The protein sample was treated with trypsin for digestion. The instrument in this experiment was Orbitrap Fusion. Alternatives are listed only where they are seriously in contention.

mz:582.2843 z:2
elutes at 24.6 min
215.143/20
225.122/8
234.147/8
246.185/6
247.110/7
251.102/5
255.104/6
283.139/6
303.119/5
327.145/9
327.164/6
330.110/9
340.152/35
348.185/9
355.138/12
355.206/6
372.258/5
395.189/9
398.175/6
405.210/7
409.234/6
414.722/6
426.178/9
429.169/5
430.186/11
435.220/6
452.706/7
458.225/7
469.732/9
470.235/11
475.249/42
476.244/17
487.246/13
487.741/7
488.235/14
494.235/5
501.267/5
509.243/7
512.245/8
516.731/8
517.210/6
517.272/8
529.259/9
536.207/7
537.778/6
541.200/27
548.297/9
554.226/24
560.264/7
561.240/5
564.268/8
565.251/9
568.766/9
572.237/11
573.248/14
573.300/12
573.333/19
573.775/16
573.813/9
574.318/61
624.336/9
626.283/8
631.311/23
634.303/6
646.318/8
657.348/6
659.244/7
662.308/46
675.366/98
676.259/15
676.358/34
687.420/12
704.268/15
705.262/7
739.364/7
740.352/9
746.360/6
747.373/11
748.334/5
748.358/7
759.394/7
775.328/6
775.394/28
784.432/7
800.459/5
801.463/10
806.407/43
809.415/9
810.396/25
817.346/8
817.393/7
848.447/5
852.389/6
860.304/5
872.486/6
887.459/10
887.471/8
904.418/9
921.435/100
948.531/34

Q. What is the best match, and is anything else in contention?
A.
1) ELDMTVNDVK	near certain

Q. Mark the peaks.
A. 246.185 y2, 475.249 y4, 574.318 y5, 675.366 y6, 806.407 y7, 921.435 y8, 458.225 y4-NH3, 657.348 y6-H2O, 395.189 y7-NH3++, 904.418 y8-NH3, 452.706 y8-NH3++, 509.243 y9-NH3++, 225.122 b2-H2O, 340.152 b3-H2O, 572.237 b5-H2O, 573.775 precursor-NH3++